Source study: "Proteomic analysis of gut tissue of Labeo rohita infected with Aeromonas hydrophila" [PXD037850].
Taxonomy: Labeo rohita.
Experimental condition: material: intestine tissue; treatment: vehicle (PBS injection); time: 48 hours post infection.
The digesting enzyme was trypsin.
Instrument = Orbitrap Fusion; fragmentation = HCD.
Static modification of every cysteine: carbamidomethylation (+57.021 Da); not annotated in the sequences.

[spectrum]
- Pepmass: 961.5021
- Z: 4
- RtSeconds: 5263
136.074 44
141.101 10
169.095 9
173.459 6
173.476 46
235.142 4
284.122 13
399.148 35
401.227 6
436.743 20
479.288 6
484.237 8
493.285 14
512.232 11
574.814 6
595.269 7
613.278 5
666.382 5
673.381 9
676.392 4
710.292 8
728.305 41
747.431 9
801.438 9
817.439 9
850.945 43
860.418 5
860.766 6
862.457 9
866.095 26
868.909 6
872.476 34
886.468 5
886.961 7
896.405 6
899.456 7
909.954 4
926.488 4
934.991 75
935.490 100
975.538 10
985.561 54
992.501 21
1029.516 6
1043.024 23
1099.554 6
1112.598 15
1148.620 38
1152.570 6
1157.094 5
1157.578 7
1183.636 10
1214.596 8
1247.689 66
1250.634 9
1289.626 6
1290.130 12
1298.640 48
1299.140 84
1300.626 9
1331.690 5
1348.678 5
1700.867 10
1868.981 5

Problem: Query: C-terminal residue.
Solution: R = arginine.

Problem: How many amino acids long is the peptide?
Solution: Number of residues: 37.

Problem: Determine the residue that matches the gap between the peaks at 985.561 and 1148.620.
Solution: Taking the difference yields 163.059, in agreement with tyrosine (Y), residue mass 163.063.

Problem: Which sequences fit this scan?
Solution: {"KGSITSVQAIYVPADDLTDPAPATTFAHLDATTVLSR": 0.99}

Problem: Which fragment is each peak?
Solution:
136.074: imm. Y
169.095: b2-NH3
235.142: b5-H2O++
284.122: internal PAD
399.148: internal PADD
401.227: b8++
436.743: b9++
493.285: b10++
512.232: internal PADDL
574.814: b11++
613.278: internal PADDLT
673.381: b7
676.392: y6
747.431: y7
801.438: b8
850.945: y16++
862.457: y8
866.095: y25+++
872.476: b9
886.468: y17++
926.488: y18-NH3++
934.991: y18++
935.490: y18++ isotope
975.538: y9
985.561: b10
992.501: y19++
1043.024: y20++
1112.598: y10
1148.620: b11
1157.094: y22++
1183.636: y11
1214.596: y23++
1247.689: b12
1289.626: y25-H2O++
1290.130: y25-NH3++
1298.640: y25++
1299.140: y25++ isotope
1700.867: y16
1868.981: y18

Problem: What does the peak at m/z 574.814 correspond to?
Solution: That peak, m/z 574.814, is b11++: the first 11 residues (KGSITSVQAIY), charge 2+.

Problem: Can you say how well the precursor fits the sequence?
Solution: The error is +1.4 ppm, given a calculated m/z of 961.5007.